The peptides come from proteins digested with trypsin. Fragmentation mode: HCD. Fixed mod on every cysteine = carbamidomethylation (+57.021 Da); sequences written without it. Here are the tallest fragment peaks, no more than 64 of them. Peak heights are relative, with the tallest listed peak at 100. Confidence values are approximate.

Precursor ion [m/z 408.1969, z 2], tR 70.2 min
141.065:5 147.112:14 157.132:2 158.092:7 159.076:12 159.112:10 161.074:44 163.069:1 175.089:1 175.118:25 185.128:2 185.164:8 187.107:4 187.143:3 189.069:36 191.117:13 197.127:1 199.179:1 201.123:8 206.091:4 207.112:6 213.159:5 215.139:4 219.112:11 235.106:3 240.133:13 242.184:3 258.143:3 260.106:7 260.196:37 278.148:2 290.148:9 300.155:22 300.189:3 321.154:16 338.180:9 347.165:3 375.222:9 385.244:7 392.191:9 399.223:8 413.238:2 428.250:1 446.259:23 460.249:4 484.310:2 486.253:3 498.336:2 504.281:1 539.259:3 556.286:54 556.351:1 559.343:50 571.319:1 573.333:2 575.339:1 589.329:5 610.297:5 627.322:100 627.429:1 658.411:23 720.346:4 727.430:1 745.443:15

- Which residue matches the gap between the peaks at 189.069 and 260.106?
  Measured gap 71.037 versus residue mass 71.037: a match to alanine (A).

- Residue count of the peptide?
  7 residues in total.

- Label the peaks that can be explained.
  [(175.12, "y1 +R"), (338.18, "y2 +Y"), (556.29, "y4 +FA"), (627.32, "y5 +A"), (189.07, "b2 +GM"), (260.11, "b3 +A"), (158.09, "y1-NH3"), (321.15, "y2-NH3"), (392.19, "y3-NH3"), (539.26, "y4-NH3"), (610.30, "y5-NH3"), (161.07, "a2"), (191.12, "int AF-CO"), (207.11, "int AY-CO"), (219.11, "int AF"), (235.11, "int AY"), (290.15, "int AFA")]

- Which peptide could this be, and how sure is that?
  GMAFAYR 90%

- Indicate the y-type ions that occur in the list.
  y1, y2, y4 and y5.

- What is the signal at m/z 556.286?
  The peak at m/z 556.286 comes from y4, that is, the last 4 residues (FAYR), charge 1+.

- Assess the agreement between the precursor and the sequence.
  From the calculated m/z, 408.1971, an error of -0.4 ppm follows.

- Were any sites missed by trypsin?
  The peptide contains none.